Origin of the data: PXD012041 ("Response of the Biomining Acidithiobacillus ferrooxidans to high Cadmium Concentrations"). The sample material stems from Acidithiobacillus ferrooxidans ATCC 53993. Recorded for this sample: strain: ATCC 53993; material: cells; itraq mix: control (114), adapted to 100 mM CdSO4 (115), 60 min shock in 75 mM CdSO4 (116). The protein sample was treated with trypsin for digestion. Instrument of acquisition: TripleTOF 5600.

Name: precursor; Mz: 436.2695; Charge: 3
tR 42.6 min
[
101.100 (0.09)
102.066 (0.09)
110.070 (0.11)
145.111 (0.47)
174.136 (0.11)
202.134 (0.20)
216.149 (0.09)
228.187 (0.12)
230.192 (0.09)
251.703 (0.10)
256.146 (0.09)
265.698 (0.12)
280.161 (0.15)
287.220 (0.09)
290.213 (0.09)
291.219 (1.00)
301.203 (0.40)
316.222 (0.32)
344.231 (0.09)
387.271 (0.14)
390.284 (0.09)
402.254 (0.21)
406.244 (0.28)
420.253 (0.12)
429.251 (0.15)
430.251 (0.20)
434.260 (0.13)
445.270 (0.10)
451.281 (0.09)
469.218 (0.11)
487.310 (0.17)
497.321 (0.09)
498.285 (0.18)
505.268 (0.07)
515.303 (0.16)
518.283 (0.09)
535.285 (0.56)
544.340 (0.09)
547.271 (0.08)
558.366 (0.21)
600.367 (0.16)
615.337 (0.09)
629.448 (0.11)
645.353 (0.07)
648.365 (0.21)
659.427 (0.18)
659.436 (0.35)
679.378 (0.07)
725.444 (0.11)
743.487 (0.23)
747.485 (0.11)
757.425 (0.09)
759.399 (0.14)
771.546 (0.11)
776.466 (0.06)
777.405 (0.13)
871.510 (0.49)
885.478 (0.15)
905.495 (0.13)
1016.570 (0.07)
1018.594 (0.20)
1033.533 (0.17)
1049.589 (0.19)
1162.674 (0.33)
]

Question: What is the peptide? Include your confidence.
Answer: [+144.1021]-LK[+144.1021]EIEDK[+144.1021]
Match probability: 99%
Next best: none close

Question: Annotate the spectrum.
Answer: y1 (291.219) | y2 (406.244) | y3 (535.285) | y4 (648.365) | y5 (777.405) | y6 (1049.589) | b2^2 (265.698) | b3 (659.436) | b5^2 (451.281) | b6 (1016.570) | y5-18 (759.399)

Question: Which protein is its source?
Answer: Dihydroxy-acid dehydratase (ilvD, A0A2W1KKA0), residues 178 to 184.

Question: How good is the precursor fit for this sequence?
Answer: We calculate m/z 436.2696, so the error is -0.2 ppm.

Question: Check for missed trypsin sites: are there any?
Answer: Uncut after K2; total 1.